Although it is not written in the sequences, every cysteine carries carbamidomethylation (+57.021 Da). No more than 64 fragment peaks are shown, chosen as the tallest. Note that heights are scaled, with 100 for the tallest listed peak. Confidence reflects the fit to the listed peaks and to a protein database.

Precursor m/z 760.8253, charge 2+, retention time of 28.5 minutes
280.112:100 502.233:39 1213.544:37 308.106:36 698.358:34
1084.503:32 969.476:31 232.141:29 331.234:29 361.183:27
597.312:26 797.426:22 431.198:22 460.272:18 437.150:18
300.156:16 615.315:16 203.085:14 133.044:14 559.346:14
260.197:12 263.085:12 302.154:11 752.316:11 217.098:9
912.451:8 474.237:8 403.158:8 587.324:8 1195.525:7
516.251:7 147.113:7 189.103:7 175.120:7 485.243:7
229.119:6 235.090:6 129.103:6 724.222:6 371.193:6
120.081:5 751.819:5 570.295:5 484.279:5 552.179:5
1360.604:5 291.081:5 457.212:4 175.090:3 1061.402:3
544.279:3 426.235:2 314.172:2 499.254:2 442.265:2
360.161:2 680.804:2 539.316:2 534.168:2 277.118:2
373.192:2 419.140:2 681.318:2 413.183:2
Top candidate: CFEDGDVTHVEGR (confident, 99%)
Formula: C62H93N19O24S; Monoisotopic mass: 1519.6362 Da; Mass error: -0.1 ppm; Backbone bonds with an ion: 12 of 12; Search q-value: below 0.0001; Organism: Paracoccus denitrificans
Identified fragments: 120.081 (immonium F), 133.044 (a_1), 175.120 (y_1), 229.119 (internal VE), 232.141 (y_2), 277.118 (internal FE), 280.112 (a_2), 308.106 (b_2), 361.183 (y_3), 419.140 (b_3-18), 437.150 (b_3), 485.243 (y_9(2+)), 534.168 (b_4-18), 552.179 (b_4), 597.312 (y_5), 680.804 (y_12(2+)), 698.358 (y_6), 724.222 (b_6), 751.819 (precursor-18(2+)), 752.316 (precursor-17(2+)), 797.426 (y_7), 912.451 (y_8), 969.476 (y_9), 1061.402 (b_9), 1084.503 (y_10), 1195.525 (y_11-18), 1213.544 (y_11), 1360.604 (y_12)

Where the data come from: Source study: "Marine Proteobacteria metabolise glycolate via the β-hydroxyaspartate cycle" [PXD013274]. Sample organism: Paracoccus denitrificans PD1222. Sample details: strain: PD1222; material: cells; time: mid-exponential phase; extract: SDS lysate, tryptic peptides (SP3). Protein digestion was performed with trypsin. The instrument was Q Exactive.